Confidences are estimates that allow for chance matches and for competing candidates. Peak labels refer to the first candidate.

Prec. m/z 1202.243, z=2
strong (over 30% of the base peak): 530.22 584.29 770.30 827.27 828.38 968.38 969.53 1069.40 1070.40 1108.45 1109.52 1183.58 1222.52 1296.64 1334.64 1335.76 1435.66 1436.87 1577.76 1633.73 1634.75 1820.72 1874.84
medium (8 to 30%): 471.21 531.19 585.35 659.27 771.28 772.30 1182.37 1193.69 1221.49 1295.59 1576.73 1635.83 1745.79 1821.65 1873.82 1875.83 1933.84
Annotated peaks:
y3 +PGK[TMT6plex]	530.22
y4 +E	659.27
y5 +L	772.30
y7 +PV	968.38
y8 +T	1069.40
y9 +I	1182.37
y10 +L	1295.59
y13 +PAL	1576.73
y14 +G	1633.73
b2 +[TMT6plex]-QL	471.21
b3 +L	584.29
b4 +W	770.30
b5 +G	827.27
b8 +PAL	1108.45
b9 +L	1221.49
b10 +I	1334.64
b11 +T	1435.66
b15	1873.82
y3 13C	531.19
b3 13C	585.35
b4 13C	771.28
y7 13C	969.53
y8 13C	1070.40
Candidate: [TMT6plex]-QLLWGPALLITPVLEPGK[TMT6plex]
Chance of being right: 99%
Formula: C110[13C]8H193N23[15N]2O27 | Theoretical neutral mass: 2402.4707 Da | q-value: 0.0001 | Residues whose order the peaks leave open: Q1-L2, P6-L8, P12-V13, P16-K18

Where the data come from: Sample origin: Mus musculus. Digest: trypsin. The peptide ions were fragmented by CID. Fragments were measured at unit resolution, so match them within 0.5 m/z.